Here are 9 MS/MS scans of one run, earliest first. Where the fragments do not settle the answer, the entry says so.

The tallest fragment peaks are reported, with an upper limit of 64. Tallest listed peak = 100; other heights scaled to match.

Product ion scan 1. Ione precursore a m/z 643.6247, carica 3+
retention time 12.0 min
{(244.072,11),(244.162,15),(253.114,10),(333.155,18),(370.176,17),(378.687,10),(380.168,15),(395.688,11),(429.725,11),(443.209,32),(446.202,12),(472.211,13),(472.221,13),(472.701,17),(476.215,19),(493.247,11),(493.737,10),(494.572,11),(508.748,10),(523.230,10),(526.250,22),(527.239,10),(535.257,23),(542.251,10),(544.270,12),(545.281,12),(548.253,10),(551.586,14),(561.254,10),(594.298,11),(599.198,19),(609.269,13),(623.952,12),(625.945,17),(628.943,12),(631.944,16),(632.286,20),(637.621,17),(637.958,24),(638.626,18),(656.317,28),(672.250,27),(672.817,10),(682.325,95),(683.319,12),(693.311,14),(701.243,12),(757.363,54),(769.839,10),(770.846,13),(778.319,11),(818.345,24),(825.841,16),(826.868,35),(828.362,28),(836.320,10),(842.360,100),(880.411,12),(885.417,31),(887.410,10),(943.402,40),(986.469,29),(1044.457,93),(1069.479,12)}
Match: YINHQTQTTC[+57.0215]WDHPK [firm, 99%]
Precursor error: -5.8 ppm
Intensity explained: 58%
Taxon: Homo sapiens
Peaks accounted for:
  244.162 y2
  333.155 y5-NH3^2
  370.176 b6-H2O^2
  380.168 int NHQ
  443.209 b7^2
  472.211 y7^2
  493.737 b8^2
  535.257 b9-H2O^2
  544.270 b9^2
  599.198 int C[+57.0215]WDH
  637.621 parent-H2O^3
  637.958 parent-NH3^3
  656.317 b5
  682.325 y5
  757.363 b6
  769.839 y12^2
  818.345 y13-NH3^2
  826.868 y13^2
  842.360 y6
  885.417 b7
  943.402 y7
  986.469 b8
  1044.457 y8

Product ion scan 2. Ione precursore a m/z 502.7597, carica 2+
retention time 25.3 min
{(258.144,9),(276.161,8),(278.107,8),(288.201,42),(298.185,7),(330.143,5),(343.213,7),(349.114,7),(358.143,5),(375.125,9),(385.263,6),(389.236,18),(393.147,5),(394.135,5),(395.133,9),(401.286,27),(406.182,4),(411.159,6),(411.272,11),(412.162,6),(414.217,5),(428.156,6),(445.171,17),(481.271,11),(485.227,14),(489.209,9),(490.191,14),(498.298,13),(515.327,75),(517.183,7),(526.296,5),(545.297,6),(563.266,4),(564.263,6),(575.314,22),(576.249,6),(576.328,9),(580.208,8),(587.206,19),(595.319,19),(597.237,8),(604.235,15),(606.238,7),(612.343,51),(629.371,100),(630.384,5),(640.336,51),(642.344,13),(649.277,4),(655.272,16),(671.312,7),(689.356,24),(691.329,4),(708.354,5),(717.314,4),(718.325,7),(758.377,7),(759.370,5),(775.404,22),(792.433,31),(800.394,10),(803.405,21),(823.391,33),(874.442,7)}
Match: [-18.0106]-ETYNNIIR [fair, 75%]
Peaks accounted for:
  288.201 y2
  358.143 b3-H2O
  401.286 y3
  490.191 b4
  498.298 y4-NH3
  515.327 y4
  587.206 b5-NH3
  604.235 b5
  612.343 y5-NH3
  629.371 y5
  717.314 b6
  775.404 y6-NH3
  792.433 y6

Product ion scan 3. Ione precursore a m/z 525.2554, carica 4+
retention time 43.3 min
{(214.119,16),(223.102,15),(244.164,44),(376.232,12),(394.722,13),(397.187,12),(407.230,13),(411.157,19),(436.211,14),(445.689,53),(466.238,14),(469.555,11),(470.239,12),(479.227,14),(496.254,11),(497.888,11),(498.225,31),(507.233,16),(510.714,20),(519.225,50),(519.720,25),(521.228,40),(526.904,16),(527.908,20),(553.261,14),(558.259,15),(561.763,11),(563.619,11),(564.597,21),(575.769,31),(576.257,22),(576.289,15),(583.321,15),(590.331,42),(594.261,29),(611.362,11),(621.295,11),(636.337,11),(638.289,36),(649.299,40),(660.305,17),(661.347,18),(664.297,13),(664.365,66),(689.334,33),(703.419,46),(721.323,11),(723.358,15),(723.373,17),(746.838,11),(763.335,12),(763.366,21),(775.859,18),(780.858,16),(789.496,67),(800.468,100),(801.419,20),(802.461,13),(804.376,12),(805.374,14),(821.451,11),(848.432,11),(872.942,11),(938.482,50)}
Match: HSEGLNHDFLFHGSIYPK [firm, 99%]
Precursor error: -6.8 ppm
Intensity explained: 33%
Taxon: Homo sapiens
Peaks accounted for:
  244.164 y2
  407.230 y3
  411.157 b4
  445.689 b8^2
  466.238 y8-NH3^2
  497.888 b13^3
  510.714 b9-NH3^2
  519.225 b9^2
  526.904 b14^3
  564.597 b15^3
  575.769 b10^2
  638.289 b6
  649.299 b11^2
  664.365 y6
  780.858 b14-H2O^2
  801.419 y7
  872.942 y15^2

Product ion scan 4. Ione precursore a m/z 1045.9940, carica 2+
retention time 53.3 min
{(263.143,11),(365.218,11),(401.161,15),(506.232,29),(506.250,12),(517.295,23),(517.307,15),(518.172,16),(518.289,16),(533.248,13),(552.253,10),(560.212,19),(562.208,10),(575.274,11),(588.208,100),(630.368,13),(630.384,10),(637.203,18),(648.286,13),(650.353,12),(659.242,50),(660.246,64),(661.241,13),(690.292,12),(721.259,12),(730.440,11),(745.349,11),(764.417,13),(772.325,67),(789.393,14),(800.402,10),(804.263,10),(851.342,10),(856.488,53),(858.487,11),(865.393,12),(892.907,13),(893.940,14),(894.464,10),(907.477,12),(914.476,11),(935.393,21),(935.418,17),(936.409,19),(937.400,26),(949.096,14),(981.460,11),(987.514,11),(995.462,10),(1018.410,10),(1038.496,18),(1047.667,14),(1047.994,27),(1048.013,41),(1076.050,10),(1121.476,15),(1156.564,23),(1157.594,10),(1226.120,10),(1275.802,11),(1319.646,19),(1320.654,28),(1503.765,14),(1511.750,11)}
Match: HIDC[+47.9847]AAIYGNEPEIGEALK [speculative, 35%]
Peaks accounted for:
  517.295 y5
  560.212 a5
  588.208 b5
  630.384 y6
  659.242 b6
  772.325 b7
  856.488 y8
  935.393 b8
  1156.564 y11
  1319.646 y12
  1320.654 y12 isotope
  1503.765 y14

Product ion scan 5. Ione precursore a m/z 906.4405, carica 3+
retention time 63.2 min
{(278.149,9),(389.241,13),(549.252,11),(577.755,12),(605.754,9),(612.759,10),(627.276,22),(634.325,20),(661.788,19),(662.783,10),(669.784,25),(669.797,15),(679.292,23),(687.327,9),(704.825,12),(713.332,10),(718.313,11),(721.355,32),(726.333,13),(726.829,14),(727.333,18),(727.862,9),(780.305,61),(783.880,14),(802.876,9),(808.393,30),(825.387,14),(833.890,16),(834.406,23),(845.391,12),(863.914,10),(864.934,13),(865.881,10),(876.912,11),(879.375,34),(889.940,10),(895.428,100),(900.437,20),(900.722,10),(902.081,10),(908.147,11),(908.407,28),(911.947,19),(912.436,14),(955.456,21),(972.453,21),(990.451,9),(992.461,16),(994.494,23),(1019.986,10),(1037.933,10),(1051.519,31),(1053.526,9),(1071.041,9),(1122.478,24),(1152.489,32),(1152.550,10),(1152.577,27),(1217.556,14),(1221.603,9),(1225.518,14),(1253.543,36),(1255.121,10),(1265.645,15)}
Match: QFC[+57.0215]LQNAQHDPLLTGVSSSTNPFR [good, 90%]
Precursor error: -1.1 ppm
Intensity explained: 44%
Peaks accounted for:
  549.252 b4
  612.759 b10-H2O^2
  634.325 y5
  661.788 b11-NH3^2
  718.313 b12-NH3^2
  721.355 y6
  726.829 b12^2
  727.333 b12^2 isotope
  808.393 y7
  825.387 b14-NH3^2
  833.890 b14^2
  895.428 y8
  900.437 parent-H2O^3
  911.947 b16^2
  955.456 b17^2
  972.453 b8-H2O
  990.451 b8
  994.494 y9
  1051.519 y10
  1152.577 y11
  1221.603 y22^2
  1225.518 b10-NH3
  1265.645 y12

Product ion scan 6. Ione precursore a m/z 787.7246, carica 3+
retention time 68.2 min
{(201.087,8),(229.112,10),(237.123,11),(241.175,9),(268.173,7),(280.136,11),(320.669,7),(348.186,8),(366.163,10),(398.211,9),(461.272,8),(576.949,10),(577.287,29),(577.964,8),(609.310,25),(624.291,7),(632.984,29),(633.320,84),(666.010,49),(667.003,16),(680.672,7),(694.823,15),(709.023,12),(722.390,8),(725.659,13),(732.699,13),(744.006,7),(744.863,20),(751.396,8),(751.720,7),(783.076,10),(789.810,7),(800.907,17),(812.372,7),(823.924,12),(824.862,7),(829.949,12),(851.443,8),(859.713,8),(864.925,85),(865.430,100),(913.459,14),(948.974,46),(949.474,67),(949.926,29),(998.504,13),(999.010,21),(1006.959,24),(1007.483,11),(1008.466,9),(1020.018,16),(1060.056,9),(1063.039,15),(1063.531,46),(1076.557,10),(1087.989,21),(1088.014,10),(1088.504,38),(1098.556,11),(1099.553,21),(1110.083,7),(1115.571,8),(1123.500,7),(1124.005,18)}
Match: ELEESHDQHAVLVLQPAVEAF [good, 90%]
Precursor error: -5.4 ppm
Intensity explained: 42%
Taxon: Homo sapiens
Peaks accounted for:
  237.123 y2
  366.163 y3
  633.320 y6
  694.823 b12^2
  800.907 b14^2
  864.925 b15^2
  865.430 b15^2 isotope
  913.459 b16^2
  948.974 b17^2
  949.474 b17^2 isotope
  998.504 b18^2
  999.010 b18^2 isotope
  1063.039 b19^2
  1098.556 b20^2

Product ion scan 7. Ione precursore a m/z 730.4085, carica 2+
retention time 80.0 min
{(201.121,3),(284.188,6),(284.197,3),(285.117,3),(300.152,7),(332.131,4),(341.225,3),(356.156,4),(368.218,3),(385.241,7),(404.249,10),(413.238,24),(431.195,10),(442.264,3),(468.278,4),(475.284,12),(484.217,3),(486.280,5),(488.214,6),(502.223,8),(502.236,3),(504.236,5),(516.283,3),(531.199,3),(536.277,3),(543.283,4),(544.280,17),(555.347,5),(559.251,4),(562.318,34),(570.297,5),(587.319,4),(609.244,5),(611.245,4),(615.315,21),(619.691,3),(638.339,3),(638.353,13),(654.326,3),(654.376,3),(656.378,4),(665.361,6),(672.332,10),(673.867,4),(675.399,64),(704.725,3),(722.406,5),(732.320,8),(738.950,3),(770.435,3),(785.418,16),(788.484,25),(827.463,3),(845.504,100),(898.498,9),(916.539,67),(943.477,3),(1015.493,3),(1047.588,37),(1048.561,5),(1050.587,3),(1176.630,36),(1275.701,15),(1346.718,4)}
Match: IAVEMAGILSALGSK [firm, 99%]
Precursor error: -6.3 ppm
Intensity explained: 80%
Taxon: Homo sapiens
Peaks accounted for:
  201.121 int LS
  284.197 b3
  300.152 int AVE
  385.241 a4
  404.249 y4
  413.238 b4
  431.195 int AVEM
  475.284 y5
  516.283 a5
  544.280 b5
  562.318 y6
  587.319 a6
  615.315 b6
  638.353 y13^2
  654.326 b7-H2O
  665.361 y14-NH3^2
  672.332 b7
  673.867 y14^2
  675.399 y7
  785.418 b8
  788.484 y8
  845.504 y9
  898.498 b9
  916.539 y10
  1047.588 y11
  1176.630 y12
  1275.701 y13
  1346.718 y14

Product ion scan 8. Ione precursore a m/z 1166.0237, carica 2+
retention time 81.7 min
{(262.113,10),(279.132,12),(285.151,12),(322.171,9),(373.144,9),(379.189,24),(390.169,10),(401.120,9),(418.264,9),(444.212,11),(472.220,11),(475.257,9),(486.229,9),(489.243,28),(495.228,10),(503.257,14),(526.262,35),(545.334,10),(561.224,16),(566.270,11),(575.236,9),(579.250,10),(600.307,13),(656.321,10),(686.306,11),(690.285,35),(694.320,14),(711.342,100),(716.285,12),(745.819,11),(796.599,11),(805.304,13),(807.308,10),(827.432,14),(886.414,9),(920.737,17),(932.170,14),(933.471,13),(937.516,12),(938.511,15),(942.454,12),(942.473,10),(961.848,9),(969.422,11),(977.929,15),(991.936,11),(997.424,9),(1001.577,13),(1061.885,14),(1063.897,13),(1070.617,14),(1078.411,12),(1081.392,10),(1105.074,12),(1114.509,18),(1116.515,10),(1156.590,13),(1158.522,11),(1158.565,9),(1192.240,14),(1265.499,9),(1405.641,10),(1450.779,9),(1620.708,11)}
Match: MTEAQEDGQSTSELIGQFGVGF [good, 90%]
Precursor error: -1.9 ppm
Intensity explained: 28%
Taxon: Homo sapiens
Peaks accounted for:
  322.171 y3
  526.262 y5
  561.224 b5
  690.285 b6
  694.320 y7-NH3
  711.342 y7
  805.304 b7
  937.516 y9
  1265.499 b12
  1620.708 b15

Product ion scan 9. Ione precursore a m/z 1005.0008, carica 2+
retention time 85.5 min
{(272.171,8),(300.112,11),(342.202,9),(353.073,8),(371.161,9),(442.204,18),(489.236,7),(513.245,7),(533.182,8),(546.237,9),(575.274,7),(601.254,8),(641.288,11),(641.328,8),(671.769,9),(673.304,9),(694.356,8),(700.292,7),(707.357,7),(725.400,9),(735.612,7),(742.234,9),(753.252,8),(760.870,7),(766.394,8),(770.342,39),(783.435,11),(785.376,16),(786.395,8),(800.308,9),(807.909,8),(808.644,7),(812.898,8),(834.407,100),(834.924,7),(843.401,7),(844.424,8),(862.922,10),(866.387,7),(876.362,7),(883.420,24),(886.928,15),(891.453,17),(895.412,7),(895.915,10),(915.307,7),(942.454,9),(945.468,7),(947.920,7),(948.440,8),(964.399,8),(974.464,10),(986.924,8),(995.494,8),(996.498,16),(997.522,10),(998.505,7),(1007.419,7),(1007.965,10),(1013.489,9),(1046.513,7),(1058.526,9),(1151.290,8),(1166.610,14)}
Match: DLLPSDMAVALLEAQAGTGH [good, 90%]
Precursor error: -3.2 ppm
Intensity explained: 39%
Taxon: Homo sapiens
Peaks accounted for:
  342.202 b3
  371.161 y4
  442.204 y5
  641.288 y7
  770.342 y8
  834.407 y17^2
  843.401 b8
  866.387 y9-NH3
  883.420 y9
  942.454 b9
  995.494 b10-H2O
  996.498 y10
  1013.489 b10
  1166.610 y12

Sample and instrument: Species: Homo sapiens. Recorded for this sample: material: esophagogastric junction tissue. Proteolysis: trypsin. Data acquired on autoflex.